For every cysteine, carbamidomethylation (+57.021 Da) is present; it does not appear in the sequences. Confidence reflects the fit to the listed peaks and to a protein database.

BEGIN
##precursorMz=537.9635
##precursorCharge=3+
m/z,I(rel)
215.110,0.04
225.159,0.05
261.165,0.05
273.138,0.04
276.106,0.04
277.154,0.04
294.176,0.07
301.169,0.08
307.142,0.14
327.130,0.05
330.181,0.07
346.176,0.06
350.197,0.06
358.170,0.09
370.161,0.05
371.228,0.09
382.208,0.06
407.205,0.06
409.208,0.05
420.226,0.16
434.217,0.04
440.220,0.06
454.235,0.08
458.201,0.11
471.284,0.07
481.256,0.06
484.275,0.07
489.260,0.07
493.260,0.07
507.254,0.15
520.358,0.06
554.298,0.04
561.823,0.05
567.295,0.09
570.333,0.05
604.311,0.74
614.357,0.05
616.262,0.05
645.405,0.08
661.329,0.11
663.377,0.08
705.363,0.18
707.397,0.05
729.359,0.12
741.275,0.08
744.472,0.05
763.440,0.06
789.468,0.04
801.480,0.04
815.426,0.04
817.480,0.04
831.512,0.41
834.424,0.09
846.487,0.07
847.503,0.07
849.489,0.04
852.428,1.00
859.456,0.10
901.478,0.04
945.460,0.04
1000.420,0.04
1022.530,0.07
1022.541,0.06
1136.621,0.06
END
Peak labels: 277.154 = b2 | 294.176 = y2 | 346.176 = b3-H2O | 489.260 = b8++ | 520.358 = y4 | 859.456 = y7 | 1022.530 = y8
Possible peptides:
  LYSLLYHSDIIFK - 0.90
Formula: C79H118N16O20; Calculated mass: 1610.8708 Da; Mass error: -1.3 ppm; Intensity explained: 7%; Bond coverage: 6 of 12; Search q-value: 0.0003; Protein match: Cytochrome P450 4X1 (CYP4X1, Q8N118); Position in protein: 227-239; Taxon: Homo sapiens; Measured neutral mass: 1610.869 Da

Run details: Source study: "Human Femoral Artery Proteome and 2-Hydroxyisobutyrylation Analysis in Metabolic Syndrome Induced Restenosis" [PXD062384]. Biological source: Homo sapiens. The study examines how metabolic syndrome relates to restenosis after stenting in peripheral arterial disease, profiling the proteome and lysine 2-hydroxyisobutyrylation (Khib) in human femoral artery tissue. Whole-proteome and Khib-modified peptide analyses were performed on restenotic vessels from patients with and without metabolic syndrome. Digestion was done with trypsin. Mass spectrometer used: timsTOF Pro. Fragment peaks have been charge-reduced to 1+ wherever their charge could be determined.